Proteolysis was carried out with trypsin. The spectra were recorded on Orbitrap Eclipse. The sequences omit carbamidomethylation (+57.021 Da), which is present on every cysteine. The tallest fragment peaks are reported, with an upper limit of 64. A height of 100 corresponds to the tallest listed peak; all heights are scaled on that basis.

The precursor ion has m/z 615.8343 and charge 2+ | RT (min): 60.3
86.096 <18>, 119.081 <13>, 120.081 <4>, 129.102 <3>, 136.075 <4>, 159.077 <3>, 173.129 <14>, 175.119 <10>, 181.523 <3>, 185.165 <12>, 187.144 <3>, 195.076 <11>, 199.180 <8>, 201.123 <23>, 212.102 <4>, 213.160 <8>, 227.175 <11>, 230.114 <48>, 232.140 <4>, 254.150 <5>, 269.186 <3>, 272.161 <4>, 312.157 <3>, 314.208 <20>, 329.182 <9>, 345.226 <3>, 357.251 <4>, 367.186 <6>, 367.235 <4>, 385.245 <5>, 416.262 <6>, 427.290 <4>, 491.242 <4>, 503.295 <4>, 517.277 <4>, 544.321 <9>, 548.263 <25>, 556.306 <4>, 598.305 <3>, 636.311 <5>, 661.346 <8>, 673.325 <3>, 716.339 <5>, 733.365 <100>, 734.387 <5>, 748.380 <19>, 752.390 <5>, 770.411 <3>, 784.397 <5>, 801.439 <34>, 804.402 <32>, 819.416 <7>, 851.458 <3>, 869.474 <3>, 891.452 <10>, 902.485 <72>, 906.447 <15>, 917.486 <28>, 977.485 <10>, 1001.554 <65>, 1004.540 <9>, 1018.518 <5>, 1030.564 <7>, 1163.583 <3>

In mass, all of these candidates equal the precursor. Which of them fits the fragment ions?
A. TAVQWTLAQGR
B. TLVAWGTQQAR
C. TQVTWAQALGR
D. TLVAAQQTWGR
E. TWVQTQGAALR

Option C: TQVTWAQALGR.

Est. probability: 0.99
Peak assignments: immonium L/I (86.10) | y1+ (175.12) | b2-H2O+ (212.10) | b2+ (230.11) | y2+ (232.14) | b3-NH3+ (312.16) | b3+ (329.18) | y3+ (345.23) | y4+ (416.26) | y5+ (544.32) | y10-H2O++ (556.31) | b5-H2O+ (598.31) | y7+ (801.44) | y8+ (902.49) | y9+ (1001.55)
Apparently also in the isolation window: SLILAPGPSGYR (2+), giving b2+ (201.12) | b3+ (314.21) | b4+ (427.29) | y6+ (636.31) | y7+ (733.37) | y8+ (804.40) | y9+ (917.49) | y10+ (1030.56)